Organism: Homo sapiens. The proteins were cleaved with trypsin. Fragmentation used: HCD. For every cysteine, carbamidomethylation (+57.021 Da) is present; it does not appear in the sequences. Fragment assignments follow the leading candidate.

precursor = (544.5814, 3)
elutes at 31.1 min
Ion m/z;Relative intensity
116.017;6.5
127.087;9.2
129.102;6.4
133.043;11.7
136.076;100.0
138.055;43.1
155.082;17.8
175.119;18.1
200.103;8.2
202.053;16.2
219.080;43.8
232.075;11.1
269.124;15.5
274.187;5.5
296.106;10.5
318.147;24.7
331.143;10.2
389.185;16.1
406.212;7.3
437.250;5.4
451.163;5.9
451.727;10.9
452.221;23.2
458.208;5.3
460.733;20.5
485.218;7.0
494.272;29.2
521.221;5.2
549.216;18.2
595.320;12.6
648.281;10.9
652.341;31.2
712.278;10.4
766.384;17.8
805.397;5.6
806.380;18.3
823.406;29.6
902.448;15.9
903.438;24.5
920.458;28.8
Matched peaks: 133.04 (immonium C(cam)), 136.08 (immonium Y), 155.08 (b2-CH4SO), 175.12 (y1), 219.08 (b2), 232.08 (int AC), 269.12 (int PGN), 274.19 (y2), 318.15 (b3), 331.14 (int VAC), 389.19 (b4), 437.25 (y3), 451.73 (y9-H2O^2), 452.22 (y9-NH3^2), 460.73 (y9^2), 485.22 (b5-CH4SO), 494.27 (y4), 521.22 (a5), 549.22 (b5), 595.32 (y5), 648.28 (b6-CH4SO), 652.34 (y6), 712.28 (b6), 766.38 (y7), 805.40 (y8-H2O), 806.38 (y8-NH3), 823.41 (y8), 902.45 (y9-H2O), 903.44 (y9-NH3), 920.46 (y9)
Best match: AM(ox)VACYPGNGTGYVR (0.99)
Modifications: oxidation on M2 | Molecular formula: C69H106N20O22S2 | Calculated monoisotopic mass: 1630.7232 Da | Precursor error: -0.5 ppm | Intensity explained: 83% | Backbone bonds with an ion: 13 of 14 | Measured neutral mass: 1630.722 Da